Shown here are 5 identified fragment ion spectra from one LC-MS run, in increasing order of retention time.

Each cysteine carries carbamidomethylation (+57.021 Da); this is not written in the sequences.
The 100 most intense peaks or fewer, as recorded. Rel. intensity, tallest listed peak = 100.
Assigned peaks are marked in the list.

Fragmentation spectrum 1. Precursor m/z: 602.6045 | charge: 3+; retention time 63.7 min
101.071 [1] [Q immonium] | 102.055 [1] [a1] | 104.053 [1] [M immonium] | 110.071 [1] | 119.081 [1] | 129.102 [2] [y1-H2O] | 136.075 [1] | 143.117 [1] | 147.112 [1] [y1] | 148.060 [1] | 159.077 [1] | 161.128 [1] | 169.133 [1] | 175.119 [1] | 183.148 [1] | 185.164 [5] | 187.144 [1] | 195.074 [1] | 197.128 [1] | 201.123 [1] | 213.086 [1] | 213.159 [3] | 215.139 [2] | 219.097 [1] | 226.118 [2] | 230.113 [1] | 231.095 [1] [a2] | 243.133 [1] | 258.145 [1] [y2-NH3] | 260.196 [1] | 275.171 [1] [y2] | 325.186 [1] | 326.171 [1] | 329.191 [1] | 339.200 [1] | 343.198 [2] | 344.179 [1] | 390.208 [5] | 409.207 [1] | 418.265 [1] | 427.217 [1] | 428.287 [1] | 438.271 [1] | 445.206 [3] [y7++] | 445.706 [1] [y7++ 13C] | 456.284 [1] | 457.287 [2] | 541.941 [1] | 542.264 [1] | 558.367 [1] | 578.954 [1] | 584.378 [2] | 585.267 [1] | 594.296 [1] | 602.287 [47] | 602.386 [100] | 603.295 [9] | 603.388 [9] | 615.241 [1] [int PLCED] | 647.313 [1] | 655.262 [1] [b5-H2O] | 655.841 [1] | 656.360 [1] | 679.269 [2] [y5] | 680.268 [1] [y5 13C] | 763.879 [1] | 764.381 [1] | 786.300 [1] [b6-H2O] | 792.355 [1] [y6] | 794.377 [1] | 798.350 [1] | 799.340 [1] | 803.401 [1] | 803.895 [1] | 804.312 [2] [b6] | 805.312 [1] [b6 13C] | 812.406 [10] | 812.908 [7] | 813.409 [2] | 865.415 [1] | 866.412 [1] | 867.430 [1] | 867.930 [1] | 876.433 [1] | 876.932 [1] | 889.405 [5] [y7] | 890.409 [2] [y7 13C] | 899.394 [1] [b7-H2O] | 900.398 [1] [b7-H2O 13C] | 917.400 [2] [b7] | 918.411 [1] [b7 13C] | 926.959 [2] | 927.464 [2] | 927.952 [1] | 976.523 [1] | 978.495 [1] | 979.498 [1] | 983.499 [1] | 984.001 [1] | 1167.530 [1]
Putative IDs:
1. EEEREMLPLCEDQK: 99%

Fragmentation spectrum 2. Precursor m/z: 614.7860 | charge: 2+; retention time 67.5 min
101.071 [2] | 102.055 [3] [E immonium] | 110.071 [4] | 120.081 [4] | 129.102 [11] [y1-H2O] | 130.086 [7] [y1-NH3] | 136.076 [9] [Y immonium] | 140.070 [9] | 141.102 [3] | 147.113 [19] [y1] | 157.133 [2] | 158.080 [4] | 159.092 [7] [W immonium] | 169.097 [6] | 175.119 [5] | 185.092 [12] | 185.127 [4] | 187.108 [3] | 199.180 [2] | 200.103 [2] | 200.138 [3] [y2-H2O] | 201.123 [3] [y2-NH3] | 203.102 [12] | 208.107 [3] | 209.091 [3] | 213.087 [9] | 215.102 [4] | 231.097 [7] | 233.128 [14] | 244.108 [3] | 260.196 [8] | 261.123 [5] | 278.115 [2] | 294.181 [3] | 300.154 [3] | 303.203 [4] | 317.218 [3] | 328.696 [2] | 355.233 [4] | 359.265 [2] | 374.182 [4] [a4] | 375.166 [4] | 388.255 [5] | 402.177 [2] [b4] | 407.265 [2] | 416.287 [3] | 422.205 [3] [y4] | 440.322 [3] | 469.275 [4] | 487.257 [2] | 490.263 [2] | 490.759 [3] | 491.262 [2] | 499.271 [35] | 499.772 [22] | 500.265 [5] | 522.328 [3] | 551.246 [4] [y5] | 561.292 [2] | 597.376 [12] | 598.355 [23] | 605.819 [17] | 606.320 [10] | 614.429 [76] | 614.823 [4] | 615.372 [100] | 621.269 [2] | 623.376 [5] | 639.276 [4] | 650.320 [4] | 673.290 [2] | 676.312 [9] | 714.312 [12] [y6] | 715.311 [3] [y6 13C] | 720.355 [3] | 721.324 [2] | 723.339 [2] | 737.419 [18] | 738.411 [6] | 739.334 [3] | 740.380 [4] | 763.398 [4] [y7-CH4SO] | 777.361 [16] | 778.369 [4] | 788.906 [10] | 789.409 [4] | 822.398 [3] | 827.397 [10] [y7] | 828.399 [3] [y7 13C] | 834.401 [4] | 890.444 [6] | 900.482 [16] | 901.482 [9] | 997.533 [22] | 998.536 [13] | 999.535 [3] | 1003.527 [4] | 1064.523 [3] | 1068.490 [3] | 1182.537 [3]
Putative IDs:
1. ASGWLYEGM[+15.9949]AK: 90%
Probably mixed in: ETPYNTYVIK [z=2] - b2 231.097, y2 260.196, y3 359.265, y4 522.328, y5 623.376, y6 737.419, y7 900.482, y8 997.533

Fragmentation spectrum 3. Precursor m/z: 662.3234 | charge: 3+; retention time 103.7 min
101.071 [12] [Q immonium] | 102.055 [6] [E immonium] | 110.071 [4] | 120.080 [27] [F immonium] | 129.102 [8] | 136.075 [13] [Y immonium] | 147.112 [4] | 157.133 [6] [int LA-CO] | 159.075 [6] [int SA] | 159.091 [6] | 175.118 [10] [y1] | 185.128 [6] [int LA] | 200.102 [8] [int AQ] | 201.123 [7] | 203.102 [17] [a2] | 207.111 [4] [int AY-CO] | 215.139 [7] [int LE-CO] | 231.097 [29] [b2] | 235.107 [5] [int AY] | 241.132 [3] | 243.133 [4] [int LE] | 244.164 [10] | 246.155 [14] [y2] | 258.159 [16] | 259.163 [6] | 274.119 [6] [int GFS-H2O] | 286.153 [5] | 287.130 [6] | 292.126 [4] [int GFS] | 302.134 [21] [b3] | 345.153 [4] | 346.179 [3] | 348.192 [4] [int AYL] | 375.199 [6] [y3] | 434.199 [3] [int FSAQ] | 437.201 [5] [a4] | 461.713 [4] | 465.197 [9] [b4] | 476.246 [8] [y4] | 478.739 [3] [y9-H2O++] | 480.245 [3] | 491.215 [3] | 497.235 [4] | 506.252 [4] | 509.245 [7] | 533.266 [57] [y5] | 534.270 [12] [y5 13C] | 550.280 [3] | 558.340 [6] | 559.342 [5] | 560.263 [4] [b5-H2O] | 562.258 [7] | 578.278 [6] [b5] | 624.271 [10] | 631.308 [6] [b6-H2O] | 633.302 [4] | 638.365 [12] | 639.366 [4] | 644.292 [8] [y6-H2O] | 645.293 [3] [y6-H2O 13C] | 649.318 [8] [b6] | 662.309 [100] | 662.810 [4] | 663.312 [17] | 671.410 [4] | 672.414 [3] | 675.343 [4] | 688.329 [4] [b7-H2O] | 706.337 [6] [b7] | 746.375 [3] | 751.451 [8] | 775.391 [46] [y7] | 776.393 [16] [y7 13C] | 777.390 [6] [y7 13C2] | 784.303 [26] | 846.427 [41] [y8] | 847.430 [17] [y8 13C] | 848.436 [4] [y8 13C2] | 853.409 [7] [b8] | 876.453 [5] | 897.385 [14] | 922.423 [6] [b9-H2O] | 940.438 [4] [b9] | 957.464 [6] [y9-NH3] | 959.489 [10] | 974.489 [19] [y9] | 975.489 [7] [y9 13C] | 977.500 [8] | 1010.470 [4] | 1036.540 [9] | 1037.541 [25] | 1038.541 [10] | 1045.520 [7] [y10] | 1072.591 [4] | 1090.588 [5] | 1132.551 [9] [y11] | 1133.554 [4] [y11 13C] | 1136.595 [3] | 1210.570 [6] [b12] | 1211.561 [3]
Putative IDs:
1. TEAYLAGFSAQALEGTEAR: 99%

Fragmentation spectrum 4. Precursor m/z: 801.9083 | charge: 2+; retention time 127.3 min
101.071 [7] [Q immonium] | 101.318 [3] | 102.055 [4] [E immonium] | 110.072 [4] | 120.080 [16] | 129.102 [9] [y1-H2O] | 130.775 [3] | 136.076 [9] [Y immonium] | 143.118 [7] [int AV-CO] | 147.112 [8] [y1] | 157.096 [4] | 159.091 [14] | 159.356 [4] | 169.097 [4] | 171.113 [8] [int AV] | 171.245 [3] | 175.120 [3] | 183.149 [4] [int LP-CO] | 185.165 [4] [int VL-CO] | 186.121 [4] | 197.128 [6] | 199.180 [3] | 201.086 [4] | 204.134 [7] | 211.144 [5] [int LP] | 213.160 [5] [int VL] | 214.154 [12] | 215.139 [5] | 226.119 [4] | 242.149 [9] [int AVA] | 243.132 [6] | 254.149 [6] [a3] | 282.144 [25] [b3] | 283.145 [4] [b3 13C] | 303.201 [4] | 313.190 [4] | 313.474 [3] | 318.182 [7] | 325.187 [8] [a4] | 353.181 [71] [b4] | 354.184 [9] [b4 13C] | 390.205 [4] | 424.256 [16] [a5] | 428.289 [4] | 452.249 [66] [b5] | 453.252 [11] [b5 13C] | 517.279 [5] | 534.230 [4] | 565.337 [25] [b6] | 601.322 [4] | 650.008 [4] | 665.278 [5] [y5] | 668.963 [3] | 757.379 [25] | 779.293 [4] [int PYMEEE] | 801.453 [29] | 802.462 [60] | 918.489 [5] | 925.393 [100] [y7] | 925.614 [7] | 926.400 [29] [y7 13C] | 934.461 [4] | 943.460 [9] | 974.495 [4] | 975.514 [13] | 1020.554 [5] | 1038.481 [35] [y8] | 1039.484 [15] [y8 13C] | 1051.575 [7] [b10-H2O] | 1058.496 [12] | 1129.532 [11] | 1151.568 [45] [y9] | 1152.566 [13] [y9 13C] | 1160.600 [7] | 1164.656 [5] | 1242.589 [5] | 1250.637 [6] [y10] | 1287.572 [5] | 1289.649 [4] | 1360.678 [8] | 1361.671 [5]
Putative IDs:
1. [-17.0265]-QAVAVLLPYMEEEK: 99%
Probably mixed in: VGSVSPGPVISALLADWPEENLR [z=3] - b2 157.096, y1 175.120, y6 757.379, y7 943.460, y9 1129.532, b13 1164.656

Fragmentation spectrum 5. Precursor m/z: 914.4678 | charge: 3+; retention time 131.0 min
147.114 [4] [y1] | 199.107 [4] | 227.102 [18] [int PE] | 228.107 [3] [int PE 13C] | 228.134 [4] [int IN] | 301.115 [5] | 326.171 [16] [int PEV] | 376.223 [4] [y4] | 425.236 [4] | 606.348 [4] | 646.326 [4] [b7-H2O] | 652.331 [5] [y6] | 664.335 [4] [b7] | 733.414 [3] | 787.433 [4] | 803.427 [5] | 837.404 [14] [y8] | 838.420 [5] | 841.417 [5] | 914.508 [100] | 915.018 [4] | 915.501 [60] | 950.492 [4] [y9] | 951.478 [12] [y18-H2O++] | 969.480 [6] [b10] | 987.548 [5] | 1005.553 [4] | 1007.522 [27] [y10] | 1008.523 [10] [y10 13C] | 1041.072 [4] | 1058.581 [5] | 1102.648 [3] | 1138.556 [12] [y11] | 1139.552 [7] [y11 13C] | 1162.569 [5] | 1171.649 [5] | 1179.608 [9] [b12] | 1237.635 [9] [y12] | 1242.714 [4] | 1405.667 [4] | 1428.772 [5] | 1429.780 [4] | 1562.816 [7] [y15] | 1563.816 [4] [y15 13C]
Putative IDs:
1. TGTAGYIASFPIPEVVMGINAFETGAK: 90%
Probably mixed in: DGGAVGEALAALAEIAQSGK [z=2] - b4 301.115, y8 803.427, y10 987.548, y13 1242.714, y15 1428.772

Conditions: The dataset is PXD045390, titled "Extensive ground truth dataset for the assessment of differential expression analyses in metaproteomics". A ground-truth metaproteomics dataset built to benchmark statistical methods for differential protein abundance. Six microbes were grown in biological quadruplicate under one or two conditions (temperature, light, medium, or closely related strains) and their peptides were mixed at defined ratios into three background matrices (mouse feces, sterile corn root, gnotobiotic mouse feces), giving 13 mixes of different complexity in quadruplicate; pure cultures were also measured. The peptides result from digestion with trypsin. Spectra were acquired by HCD fragmentation; the instrument was Orbitrap Exploris 480.